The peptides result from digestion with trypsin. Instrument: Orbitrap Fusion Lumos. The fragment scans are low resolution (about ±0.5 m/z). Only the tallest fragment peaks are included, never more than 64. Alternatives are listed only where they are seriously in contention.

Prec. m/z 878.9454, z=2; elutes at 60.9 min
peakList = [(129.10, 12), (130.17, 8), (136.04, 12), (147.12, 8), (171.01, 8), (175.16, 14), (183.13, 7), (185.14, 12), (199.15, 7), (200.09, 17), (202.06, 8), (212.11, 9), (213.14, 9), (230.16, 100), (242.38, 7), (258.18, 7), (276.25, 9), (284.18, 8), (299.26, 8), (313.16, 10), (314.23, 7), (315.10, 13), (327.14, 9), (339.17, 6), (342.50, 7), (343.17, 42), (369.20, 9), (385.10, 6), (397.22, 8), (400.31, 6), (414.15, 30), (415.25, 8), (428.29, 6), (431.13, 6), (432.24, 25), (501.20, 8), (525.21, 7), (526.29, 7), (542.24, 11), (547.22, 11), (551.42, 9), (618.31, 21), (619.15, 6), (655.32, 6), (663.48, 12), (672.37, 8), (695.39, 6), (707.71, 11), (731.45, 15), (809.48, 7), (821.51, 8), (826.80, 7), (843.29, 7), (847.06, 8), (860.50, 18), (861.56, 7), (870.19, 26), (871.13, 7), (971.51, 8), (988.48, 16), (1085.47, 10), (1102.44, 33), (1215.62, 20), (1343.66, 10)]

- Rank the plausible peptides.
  {"DNIAQLNQEIADREK": "confident, 99%"}

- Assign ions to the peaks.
  129.10 y1-H2O; 147.12 y1; 202.06 a2; 212.11 b2-H2O; 230.16 b2; 258.18 y2-H2O; 276.25 y2; 315.10 a3; 343.17 b3; 397.22 b4-NH3; 414.15 b4; 432.24 y3; 525.21 b5-NH3; 542.24 b5; 547.22 y4; 618.31 y5; 619.15 y5 isotope; 655.32 b6; 672.37 y11++; 731.45 y6; 821.51 y14++; 860.50 y7; 861.56 y7 isotope; 870.19 parent-H2O++; 971.51 y8-NH3; 988.48 y8; 1085.47 y9-NH3; 1102.44 y9; 1215.62 y10; 1343.66 y11

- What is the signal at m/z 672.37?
  The ion at m/z 672.37 is y11++, corresponding to the last 11 residues (QLNQEIADREK), charge 2+.

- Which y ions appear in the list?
  y1, y2, y3, y4, y5, y6, y7, y8, y9, y10, y11 and y14.

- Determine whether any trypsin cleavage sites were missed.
  Number missed: 1, directly after R13.

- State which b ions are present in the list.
  b2, b3, b4, b5 and b6.